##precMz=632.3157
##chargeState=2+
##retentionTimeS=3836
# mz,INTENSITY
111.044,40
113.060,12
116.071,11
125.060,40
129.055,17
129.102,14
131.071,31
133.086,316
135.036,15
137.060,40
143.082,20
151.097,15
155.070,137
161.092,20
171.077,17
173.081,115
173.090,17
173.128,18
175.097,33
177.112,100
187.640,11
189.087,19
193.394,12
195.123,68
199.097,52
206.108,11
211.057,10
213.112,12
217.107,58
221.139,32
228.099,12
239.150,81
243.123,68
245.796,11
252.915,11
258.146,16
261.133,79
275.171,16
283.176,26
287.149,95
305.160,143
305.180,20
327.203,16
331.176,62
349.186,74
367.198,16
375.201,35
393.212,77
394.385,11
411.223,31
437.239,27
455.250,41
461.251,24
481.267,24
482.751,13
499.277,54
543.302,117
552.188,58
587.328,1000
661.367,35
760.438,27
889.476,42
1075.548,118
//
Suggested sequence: STGEEVSLWQK (prob. 90%)
Calculated monoisotopic mass: 1262.6143 Da
Precursor mass error: +2.0 ppm
Share of listed intensity explained: 9%
Bonds covered: 6 of 10
Observed mass: 1262.617 Da
Fragment assignments: y1-H2O+ (129.102); a2+ (161.092); b2-H2O+ (171.077); b2+ (189.087); b3-H2O+ (228.099); y2-NH3+ (258.146); y2+ (275.171); y3+ (461.251); y5+ (661.367); y6+ (760.438); y7+ (889.476); y9+ (1075.548)

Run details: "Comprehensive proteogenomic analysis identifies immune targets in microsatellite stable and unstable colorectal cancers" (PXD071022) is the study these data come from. The sample material stems from Homo sapiens. Experimental condition: material: primary tumor tissue (colon); clinical group: colorectal adenocarcinoma; extract: HLA class I peptides (W6/32 immunoprecipitation). Take into account that no protease digestion was applied to these peptides. MS instrument: Orbitrap Ascend.